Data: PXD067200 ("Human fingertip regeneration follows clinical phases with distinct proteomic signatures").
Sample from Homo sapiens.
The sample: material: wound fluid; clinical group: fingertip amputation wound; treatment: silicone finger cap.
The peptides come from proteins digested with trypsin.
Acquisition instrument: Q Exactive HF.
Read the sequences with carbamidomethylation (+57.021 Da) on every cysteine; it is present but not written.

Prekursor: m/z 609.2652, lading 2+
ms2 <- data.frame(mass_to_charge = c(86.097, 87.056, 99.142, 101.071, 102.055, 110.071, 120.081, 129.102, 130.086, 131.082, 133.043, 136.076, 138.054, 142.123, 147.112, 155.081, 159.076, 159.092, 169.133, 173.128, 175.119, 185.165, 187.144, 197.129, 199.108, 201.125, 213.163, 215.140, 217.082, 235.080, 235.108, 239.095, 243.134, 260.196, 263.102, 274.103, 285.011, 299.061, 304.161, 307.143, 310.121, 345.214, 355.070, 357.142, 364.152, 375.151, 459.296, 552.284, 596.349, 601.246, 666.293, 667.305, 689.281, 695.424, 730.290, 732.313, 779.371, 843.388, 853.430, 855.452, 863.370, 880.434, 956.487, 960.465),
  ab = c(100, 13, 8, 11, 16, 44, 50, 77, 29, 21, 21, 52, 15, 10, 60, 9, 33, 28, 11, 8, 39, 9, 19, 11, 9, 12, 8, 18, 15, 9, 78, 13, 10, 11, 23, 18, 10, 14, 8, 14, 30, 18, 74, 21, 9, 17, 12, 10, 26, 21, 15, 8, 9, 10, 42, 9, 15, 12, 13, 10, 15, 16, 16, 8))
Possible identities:
1. TGDTIEFM(ox)CK [0.99]
Elemental formula: C50H80N12O19S2
Precursor mass error: +4.5 ppm
Intensity explained: 41%
Bonds covered: 7 of 9
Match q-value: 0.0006
Neutral mass: 1216.516 Da
Annotation:
  86.10 imm. L/I
  129.10 y1-H2O
  147.11 y1
  120.08 imm. F
  730.29 y5
  159.08 b2
  130.09 y1-NH3
  131.08 a2
  601.25 y4
  357.14 b4-H2O
  133.04 imm. C(cam)
  274.10 b3
  375.15 b4
  102.06 imm. E
  779.37 y6-CH4SO
  666.29 y5-CH4SO
  307.14 y2